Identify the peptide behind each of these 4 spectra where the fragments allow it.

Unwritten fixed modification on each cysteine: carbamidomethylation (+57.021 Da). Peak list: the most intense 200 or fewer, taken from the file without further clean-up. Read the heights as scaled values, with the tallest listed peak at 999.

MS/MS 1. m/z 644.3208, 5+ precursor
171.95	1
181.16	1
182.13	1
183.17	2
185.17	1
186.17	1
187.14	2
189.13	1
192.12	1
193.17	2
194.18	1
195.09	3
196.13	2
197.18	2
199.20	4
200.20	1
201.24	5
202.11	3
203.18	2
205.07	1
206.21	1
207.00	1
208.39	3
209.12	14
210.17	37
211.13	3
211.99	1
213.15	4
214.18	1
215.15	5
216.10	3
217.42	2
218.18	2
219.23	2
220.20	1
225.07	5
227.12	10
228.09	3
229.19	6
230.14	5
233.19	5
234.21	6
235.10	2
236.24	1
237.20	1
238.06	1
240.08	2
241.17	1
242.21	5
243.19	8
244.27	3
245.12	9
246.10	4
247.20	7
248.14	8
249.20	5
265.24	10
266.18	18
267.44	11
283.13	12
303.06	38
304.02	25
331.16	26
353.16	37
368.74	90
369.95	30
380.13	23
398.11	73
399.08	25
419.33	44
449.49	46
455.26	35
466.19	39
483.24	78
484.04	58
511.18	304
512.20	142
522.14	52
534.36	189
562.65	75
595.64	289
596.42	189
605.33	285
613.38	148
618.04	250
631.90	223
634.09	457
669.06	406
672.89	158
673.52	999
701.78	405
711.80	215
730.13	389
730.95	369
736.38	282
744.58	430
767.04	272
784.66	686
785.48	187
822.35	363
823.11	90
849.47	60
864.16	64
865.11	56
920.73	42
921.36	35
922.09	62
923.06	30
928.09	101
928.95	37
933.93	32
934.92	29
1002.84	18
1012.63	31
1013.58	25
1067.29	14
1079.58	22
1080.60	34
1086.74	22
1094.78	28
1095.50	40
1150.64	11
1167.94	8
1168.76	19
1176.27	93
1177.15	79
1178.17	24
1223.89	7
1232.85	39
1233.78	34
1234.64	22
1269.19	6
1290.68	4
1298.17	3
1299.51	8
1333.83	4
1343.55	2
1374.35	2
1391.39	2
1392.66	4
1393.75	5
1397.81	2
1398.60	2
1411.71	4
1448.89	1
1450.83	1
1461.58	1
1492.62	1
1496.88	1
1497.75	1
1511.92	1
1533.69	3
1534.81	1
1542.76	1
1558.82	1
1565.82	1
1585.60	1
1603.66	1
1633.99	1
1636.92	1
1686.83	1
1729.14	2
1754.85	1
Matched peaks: y3+ = 419.33, y3++ = 210.17, y4+ = 534.36, y5+ = 605.33, y6+ = 736.38, y6++ = 368.74, y7+ = 849.47, y8+ = 1012.63, y13+++ = 522.14, y14++ = 864.16, y16+++ = 669.06, y17+++ = 711.80, b4-H2O+ = 398.11, b5-H2O+ = 511.18, b20-H2O++ = 1176.27, y10++ or b16-H2O+++ = 613.38, y8+ isotope = 1013.58
Possible identities:
1) EDGNILGHK[+8.0142]LEYNYNSHNVYIMADK[+8.0142]QK[+8.0142] (prob. 99%)
Monoisotopic mass: 3216.5724 Da
Intensity explained: 24%
Backbone bonds with an ion: 10 of 26

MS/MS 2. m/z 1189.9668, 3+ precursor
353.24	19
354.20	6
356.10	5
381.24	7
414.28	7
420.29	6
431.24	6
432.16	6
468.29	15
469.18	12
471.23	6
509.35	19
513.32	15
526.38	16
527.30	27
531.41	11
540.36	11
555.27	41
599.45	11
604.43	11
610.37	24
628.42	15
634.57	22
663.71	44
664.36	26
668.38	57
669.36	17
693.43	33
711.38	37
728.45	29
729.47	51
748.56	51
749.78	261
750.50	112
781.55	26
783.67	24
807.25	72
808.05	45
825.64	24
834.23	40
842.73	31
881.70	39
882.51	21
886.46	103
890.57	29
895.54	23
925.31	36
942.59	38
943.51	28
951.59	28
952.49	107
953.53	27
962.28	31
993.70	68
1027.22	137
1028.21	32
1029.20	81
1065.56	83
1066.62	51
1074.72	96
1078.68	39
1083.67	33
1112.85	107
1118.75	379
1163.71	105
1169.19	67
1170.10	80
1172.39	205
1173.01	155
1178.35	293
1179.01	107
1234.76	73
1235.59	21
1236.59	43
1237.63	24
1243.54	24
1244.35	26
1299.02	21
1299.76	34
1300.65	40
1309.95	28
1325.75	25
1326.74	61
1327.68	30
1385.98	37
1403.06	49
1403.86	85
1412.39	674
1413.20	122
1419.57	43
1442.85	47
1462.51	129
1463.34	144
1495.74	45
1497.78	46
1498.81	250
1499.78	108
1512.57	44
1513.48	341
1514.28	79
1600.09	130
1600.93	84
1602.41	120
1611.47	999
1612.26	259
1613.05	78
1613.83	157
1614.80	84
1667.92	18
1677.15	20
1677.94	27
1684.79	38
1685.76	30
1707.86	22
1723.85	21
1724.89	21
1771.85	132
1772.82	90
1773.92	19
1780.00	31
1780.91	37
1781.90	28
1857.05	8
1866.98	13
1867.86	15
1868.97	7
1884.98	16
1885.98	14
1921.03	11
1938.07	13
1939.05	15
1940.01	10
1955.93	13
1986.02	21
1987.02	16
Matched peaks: y5+ = 555.27, y6+ = 668.38, y7+ = 781.55, y8+ = 895.54, y9+ = 952.49, y10+ = 1065.56, y12+ = 1326.74, y14+ = 1498.81, y14++ = 749.78, y18++ = 942.59, y28++ = 1462.51, y32++ = 1677.15, y32+++ = 1118.75, b16+ = 1684.79, b18+ = 1884.98, b5-NH3+ = 527.30, b7-H2O+ = 728.45, b7-NH3+ = 729.47, b14-NH3+ = 1495.74, b17-H2O+ = 1780.00, b23-H2O++ or b23-NH3++ = 1179.01, y6+ isotope = 669.36, y9+ isotope = 953.53, y10+ isotope = 1066.62, y12+ isotope = 1327.68, y14+ isotope = 1499.78, b16+ isotope = 1685.76, b18+ isotope = 1885.98
Possible identities:
1) QSK[+4.0251]PVTTPEEIAQVATISANGDK[+4.0251]EIGNIISDAMK[+4.0251] (prob. 90%)
Monoisotopic mass: 3566.8891 Da
Intensity explained: 23%
Backbone bonds with an ion: 12 of 33

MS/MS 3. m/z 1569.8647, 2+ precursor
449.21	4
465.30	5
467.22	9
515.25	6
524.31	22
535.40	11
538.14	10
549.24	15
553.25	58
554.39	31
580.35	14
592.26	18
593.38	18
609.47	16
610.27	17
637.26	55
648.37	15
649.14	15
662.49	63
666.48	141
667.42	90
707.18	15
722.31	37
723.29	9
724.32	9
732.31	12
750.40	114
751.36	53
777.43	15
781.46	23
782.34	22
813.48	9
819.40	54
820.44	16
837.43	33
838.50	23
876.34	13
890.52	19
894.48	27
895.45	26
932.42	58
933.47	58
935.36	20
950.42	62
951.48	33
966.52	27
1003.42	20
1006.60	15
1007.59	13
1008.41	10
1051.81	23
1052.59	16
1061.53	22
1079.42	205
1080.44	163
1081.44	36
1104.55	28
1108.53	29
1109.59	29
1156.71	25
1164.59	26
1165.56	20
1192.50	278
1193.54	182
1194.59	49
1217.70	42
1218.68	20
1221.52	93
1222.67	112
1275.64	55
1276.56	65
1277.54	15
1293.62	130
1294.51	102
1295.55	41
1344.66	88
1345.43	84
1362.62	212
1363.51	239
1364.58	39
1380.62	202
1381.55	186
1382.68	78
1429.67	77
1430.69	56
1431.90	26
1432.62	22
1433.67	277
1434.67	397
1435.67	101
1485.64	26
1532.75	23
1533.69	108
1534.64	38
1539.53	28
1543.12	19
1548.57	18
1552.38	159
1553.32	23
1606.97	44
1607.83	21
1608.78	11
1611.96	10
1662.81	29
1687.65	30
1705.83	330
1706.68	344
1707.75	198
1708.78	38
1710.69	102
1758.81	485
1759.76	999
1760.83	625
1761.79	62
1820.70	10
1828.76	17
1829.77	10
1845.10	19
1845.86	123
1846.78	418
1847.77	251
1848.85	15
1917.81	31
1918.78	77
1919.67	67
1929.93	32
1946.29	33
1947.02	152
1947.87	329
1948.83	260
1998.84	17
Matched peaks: y5+ = 553.25, y6+ = 666.48, y7+ = 781.46, y8+ = 894.48, y10+ = 1108.53, y11+ = 1221.52, y13+ = 1433.67, y14+ = 1532.75, y16+ = 1758.81, y17+ = 1845.86, y18+ = 1947.02, b6+ = 637.26, b7+ = 750.40, b8+ = 837.43, b9+ = 950.42, b10+ = 1079.42, b11+ = 1192.50, b12+ = 1293.62, b13+ = 1380.62, b16+ = 1705.83, b18+ = 1917.81, y18-NH3+ = 1929.93, b8-H2O+ = 819.40, b9-H2O+ = 932.42, b10-H2O+ = 1061.53, b12-H2O+ = 1275.64, b12-NH3+ = 1276.56, b13-H2O+ = 1362.62, a7+ = 722.31, a11+ = 1164.59, b7+ isotope = 751.36, b8-H2O+ isotope = 820.44, b8+ isotope = 838.50, b9+ isotope = 951.48, b10+ isotope = 1080.44, b11+ isotope = 1193.54, b12-NH3+ isotope = 1277.54, b12+ isotope = 1294.51, b13+ isotope = 1381.55, b16+ isotope = 1706.68
Possible identities:
1) GISHELISLEITSPEVPDLTIIDLPGITR[+10.0083] (prob. 99%)
Monoisotopic mass: 3137.7099 Da
Intensity explained: 41%
Backbone bonds with an ion: 16 of 28

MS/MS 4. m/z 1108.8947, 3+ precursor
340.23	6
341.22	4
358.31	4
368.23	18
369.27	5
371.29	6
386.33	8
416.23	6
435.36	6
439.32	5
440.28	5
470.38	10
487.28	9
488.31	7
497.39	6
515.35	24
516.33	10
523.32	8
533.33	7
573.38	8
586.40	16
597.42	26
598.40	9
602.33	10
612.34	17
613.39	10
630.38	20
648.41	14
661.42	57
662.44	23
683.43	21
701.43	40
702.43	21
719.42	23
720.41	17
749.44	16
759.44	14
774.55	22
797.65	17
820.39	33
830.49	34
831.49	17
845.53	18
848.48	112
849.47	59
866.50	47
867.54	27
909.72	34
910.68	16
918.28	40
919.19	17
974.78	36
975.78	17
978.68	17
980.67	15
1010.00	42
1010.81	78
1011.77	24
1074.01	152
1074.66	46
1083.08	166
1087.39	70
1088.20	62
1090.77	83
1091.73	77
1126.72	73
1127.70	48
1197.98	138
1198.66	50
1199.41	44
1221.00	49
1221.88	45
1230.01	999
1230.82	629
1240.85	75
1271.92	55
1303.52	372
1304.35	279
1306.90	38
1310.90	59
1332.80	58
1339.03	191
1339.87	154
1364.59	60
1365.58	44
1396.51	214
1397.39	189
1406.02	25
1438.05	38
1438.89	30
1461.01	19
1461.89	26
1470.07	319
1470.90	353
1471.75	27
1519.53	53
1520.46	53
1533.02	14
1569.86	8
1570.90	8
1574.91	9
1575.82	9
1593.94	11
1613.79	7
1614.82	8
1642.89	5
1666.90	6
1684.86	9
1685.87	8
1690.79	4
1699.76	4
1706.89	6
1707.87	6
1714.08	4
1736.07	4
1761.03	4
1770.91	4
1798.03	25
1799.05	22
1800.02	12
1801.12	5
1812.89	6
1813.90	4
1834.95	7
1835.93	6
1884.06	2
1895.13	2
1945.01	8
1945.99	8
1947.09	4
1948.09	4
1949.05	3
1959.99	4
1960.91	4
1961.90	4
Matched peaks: y5+ = 661.42, y6+ = 774.55, y10+ = 1126.72, y12+ = 1364.59, y16++ = 918.28, y18++ = 1010.00, y22++ = 1230.01, y23++ = 1303.52, y24++ = 1339.03, y25++ = 1396.51, y26++ = 1470.07, b8+ = 719.42, b24++ = 1240.85, b26++ = 1332.80, b7-H2O+ = 630.38, b9-H2O+ = 848.48, b21-H2O++ = 1090.77, y5+ isotope = 662.44, b9-H2O+ isotope = 849.47, y10+ isotope = 1127.70, y12+ isotope = 1365.58
Possible identities:
1) GAGTVFDAFPDQ[+0.9840]VAIQLNDTHPALAIPELM[+15.9949]R (prob. 40%)
2) GAGTVFDAFPDQVAIQ[+0.9840]LNDTHPALAIPELM[+15.9949]R (prob. 35%)
3) GAGTVFDAFPDQVAIQLN[+0.9840]DTHPALAIPELM[+15.9949]R (prob. 10%)
The doubt is over which residue is modified.

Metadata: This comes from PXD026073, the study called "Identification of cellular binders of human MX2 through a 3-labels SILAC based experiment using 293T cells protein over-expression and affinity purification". In terms of species, the sample is from Homo sapiens. SILAC-labelled 293T cells transfected with tagged constructs; streptavidin affinity purification; pooled samples on SDS-PAGE, in-gel trypsin digestion; nanoLC C18 reversed phase, Orbitrap Velos Pro, data-dependent Top20 CID. Proteolysis: trypsin. Recorded on LTQ Orbitrap Velos. The fragment scans are low resolution (about ±0.5 m/z).